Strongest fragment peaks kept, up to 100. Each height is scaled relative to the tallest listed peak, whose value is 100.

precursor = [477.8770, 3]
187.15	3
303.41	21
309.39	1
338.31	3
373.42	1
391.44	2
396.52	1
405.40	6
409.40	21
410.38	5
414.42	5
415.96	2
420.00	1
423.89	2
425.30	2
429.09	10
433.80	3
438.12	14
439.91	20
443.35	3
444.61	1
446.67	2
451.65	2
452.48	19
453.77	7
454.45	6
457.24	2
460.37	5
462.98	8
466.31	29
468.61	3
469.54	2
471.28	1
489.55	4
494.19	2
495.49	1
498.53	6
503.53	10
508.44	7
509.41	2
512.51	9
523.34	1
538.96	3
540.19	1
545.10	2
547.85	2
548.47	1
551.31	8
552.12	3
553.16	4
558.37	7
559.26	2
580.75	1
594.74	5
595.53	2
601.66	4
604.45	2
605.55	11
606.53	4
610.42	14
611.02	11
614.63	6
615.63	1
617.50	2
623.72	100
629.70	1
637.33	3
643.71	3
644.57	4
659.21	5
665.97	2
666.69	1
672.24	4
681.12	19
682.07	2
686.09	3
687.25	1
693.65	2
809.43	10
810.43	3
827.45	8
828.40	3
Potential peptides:
1) ADGSDHDEPVAYR | almost certain, 99%
Mass error: +2.0 ppm; Intensity explained: 50%; Order not fixed by the main ion series: G3-S4, D5-E8, Y12-R13
Fragment assignments: 623.72 [y_11(2+)], 409.40 [y_3], 303.41 [y_5(2+) or a_4], 681.12 [y_12(2+)], 605.55 [y_5], 503.53 [b_10-H2O(2+)], 809.43 [b_8-H2O], 512.51 [b_10(2+)], 551.31 [y_9(2+)], 827.45 [b_8], 462.98 [b_9(2+)], 508.44 [y_4], 410.38 [y_3 13C], 414.42 [b_8(2+)], 606.53 [y_5 13C], 187.15 [b_2], 338.31 [y_2], 810.43 [b_8-H2O 13C], 828.40 [b_8 13C], 509.41 [y_4 13C]

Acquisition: The sample analysed here came from Selaginella moellendorffii. Sample conditions: run type: fraction series; material: green tissue; extract: native protein extract, size exclusion chromatography; fraction: SEC fraction 26. The peptides result from digestion with trypsin. Acquired on Orbitrap Fusion Lumos. The fragment scans are low resolution (about ±0.5 m/z).